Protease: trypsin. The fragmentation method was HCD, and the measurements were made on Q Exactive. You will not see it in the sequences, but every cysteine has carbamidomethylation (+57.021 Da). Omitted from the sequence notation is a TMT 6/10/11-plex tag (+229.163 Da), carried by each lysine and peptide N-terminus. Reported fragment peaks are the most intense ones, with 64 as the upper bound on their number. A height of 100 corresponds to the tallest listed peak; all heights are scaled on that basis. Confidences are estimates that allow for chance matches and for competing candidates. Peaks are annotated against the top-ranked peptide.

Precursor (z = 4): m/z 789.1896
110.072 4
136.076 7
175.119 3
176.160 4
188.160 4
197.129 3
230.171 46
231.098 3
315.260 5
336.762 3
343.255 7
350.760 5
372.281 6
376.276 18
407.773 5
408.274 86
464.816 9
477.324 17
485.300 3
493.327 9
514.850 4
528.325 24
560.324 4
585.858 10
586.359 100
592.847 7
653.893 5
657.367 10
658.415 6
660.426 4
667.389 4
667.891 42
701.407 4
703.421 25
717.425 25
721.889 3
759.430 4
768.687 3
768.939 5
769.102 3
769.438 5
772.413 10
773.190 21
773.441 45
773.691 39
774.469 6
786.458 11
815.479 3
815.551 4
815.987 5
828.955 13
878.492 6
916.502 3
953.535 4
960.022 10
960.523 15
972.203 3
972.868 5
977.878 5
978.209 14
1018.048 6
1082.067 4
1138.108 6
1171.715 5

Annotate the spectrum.
376.276: y1 +K
477.324: y2 +T
703.421: y4 +PE
560.324: y7^2 +LRM[+15.9949]
343.255: b1 +L
350.760: b2^2 +K
408.274: b3^2 +D
464.816: b4^2 +L
493.327: b5^2 +G
1171.715: b7 +AD
586.359: b7^2
667.891: b8^2 +Y
717.425: b9^2 +V
953.535: b13^2
1018.048: b14^2 +E
786.458: y5-CH4SO
528.325: y7-CH4SO^2
815.479: b11-H2O^2
315.260: a1
773.190: parent-CH4SO^4
231.098: int. TE
136.076: imm. Y
230.171: tag ion
773.441: parent-CH4SO^4 M+1
773.691: parent-CH4SO^4 M+2
815.987: b11-H2O^2 M+1

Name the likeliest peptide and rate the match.
LKDLGADYVLTEEELRM[+15.9949]PETK 99%

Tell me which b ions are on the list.
b1, b2, b3, b4, b5, b7, b8, b9, b13 and b14.

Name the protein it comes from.
Enoyl-[acyl-carrier-protein] reductase, mitochondrial (Mecr, Q9DCS3), residues 228 to 248.

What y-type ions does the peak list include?
y1, y2, y4 and y7.